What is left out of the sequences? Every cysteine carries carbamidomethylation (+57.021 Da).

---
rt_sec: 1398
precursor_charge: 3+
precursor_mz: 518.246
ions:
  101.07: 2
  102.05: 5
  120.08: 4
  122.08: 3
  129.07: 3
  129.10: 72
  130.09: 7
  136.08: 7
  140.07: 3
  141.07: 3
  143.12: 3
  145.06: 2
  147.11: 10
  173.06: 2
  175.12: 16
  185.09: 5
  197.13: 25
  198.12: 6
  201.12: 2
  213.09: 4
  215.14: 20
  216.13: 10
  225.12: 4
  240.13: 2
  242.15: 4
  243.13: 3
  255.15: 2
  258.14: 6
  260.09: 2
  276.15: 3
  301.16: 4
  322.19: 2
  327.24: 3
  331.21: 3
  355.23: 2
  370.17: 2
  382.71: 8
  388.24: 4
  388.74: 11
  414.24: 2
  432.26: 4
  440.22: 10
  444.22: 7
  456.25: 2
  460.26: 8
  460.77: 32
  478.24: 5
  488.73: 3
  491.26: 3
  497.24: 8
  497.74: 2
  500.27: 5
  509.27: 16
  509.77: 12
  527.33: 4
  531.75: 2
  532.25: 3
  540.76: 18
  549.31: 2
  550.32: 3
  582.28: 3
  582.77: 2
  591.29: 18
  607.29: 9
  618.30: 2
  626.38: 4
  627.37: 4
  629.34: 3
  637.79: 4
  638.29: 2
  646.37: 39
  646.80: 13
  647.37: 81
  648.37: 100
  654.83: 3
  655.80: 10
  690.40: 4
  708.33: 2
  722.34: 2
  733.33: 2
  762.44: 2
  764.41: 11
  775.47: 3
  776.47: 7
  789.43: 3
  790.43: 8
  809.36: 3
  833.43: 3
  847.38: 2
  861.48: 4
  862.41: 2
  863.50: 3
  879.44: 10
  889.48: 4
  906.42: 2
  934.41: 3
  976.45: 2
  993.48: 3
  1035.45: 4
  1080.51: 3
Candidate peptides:
#1 ELETSNDGRQFEK: secure
Modifications: none
Monoisotopic mass: 1551.7165 Da
Matched intensity: 32%
Bond coverage: 8 of 12
Taxon: Pisum sativum
Annotation: 129.10: y1-H2O | 215.14: a2 | 591.29: y10(2+) | 540.76: y9(2+) | 646.80: y11-H2O(2+) | 764.41: y6 | 147.11: y1 | 440.22: y7(2+) | 655.80: y11(2+) | 879.44: y7 | 497.24: y8(2+) | 382.71: y6(2+) | 130.09: y1-NH3 | 258.14: y2-H2O | 102.05: a1 | 225.12: b2-H2O | 120.08: Imm-F | 488.73: y8-NH3(2+) | 993.48: y8 | 532.25: y9-NH3(2+) | 1080.51: y9 | 582.28: y10-H2O(2+) | 243.13: b2 | 276.15: y2 | 582.77: y10-NH3(2+) | 101.07: Imm-Q | 531.75: y9-H2O(2+) | 862.41: y7-NH3 | 976.45: y8-NH3

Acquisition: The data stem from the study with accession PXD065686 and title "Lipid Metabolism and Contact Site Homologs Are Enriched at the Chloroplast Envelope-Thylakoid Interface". The sample analysed here came from Lathyrus oleraceus. Sample details: material: chloroplast membrane fraction; extract: sucrose gradient membrane fraction, in-gel tryptic digest. Protease used: trypsin. Acquisition instrument: Orbitrap Eclipse.